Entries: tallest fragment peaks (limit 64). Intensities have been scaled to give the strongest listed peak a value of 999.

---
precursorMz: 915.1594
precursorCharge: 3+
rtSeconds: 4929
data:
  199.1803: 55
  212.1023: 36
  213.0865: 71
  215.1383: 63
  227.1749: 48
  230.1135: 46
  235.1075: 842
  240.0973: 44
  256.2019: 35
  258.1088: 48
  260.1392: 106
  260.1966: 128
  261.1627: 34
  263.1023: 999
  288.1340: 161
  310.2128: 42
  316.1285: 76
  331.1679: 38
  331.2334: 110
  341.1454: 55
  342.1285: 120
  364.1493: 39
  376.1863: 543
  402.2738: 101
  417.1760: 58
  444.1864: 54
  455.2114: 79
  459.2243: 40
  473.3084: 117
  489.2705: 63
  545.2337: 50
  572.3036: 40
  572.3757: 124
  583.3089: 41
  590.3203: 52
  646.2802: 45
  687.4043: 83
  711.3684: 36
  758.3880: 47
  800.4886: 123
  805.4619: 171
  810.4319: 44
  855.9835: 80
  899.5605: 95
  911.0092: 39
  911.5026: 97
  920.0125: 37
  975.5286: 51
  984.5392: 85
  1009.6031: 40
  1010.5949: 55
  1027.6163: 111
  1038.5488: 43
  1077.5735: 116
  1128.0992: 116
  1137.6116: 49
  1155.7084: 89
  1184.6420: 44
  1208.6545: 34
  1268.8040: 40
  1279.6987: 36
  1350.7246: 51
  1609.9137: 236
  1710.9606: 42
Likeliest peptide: DFLLTWEQTPDELKQVLDVAAALK - firm
PTMs: none
Monoisotopic mass: 2742.4480 Da
Intensity explained: 91%
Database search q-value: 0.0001
Protein's organism: Escherichia coli
Labelled peaks: 263.1023 -> b2, 235.1075 -> a2, 376.1863 -> b3, 1609.9137 -> y15, 805.4619 -> y15++, 288.1340 -> internal-TW, 260.1966 -> y2, 572.3757 -> y6, 800.4886 -> y8, 342.1285 -> internal-PDE, 473.3084 -> y5, 1128.0992 -> y20++, 1077.5735 -> y19++, 1027.6163 -> y10, 331.2334 -> y3, 260.1392 -> internal-TW-CO, 402.2738 -> y4, 911.5026 -> y17-NH3++, 899.5605 -> y9, 1155.7084 -> y11, 984.5392 -> y18++, 687.4043 -> y7, 855.9835 -> y16++, 455.2114 -> internal-PDEL, 316.1285 -> internal-WE, 213.0865 -> internal-PD, 215.1383 -> internal-LT, 489.2705 -> b4, 417.1760 -> internal-TWE, 199.1803 -> internal-LL-CO, 1010.5949 -> y10-NH3, 444.1864 -> internal-WEQ, 590.3203 -> b5, 975.5286 -> y18-H2O++, 545.2337 -> internal-TWEQ, 258.1088 -> internal-EQ, 227.1749 -> internal-LL, 758.3880 -> b6-H2O, 230.1135 -> internal-QT, 1184.6420 -> y21++, 240.0973 -> internal-EQ-H2O, 1710.9606 -> y16, 583.3089 -> internal-PDELK, 1009.6031 -> y10-H2O, 572.3036 -> b5-H2O, 1268.8040 -> y12, 911.0092 -> y17-H2O++, 920.0125 -> y17++, 212.1023 -> internal-QT-H2O, 711.3684 -> internal-PDELKQ

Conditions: Origin (species): Escherichia coli. Protein cleavage by trypsin. Fragmentation by HCD; spectra measured on Q Exactive.